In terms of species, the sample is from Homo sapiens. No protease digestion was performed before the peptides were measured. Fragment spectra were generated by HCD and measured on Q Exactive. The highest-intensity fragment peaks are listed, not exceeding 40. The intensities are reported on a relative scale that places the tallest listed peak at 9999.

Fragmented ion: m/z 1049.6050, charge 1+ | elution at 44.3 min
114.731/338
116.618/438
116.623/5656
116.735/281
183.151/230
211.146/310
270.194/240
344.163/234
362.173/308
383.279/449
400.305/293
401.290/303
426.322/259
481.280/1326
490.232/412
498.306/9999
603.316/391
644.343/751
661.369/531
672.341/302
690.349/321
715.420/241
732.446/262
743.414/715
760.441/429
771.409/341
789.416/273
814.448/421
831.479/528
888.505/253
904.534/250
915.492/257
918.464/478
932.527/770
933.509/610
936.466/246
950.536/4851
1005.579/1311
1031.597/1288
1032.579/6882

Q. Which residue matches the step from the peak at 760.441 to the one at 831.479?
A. A difference of 71.038 is observed; it matches alanine (A), residue mass 71.037.

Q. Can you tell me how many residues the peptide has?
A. Residue count: 9.

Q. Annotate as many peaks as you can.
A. 270.194 b2, 383.279 b3, 481.280 b4-NH3, 498.306 b4, 644.343 b5-NH3, 661.369 b5, 732.446 a6, 743.414 b6-NH3, 760.441 b6, 814.448 b7-NH3, 831.479 b7, 904.534 a8, 915.492 b8-NH3, 932.527 b8, 1031.597 precursor-H2O, 1032.579 precursor-NH3

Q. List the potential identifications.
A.
- RLLDYVATV - 99%

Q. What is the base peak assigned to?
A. The ion b4 gives the peak at m/z 498.306; it corresponds to the first 4 residues (RLLD), charge 1+.

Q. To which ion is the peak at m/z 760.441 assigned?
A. You are looking at b6 at m/z 760.441, which corresponds to the first 6 residues (RLLDYV), charge 1+.

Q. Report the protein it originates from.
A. Dual E2 ubiquitin-conjugating enzyme/E3 ubiquitin-protein ligase BIRC6 (BIRC6, Q9NR09), residues 2177 to 2185.

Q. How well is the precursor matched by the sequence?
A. Theoretical m/z = 1049.5990, thus error = +5.7 ppm.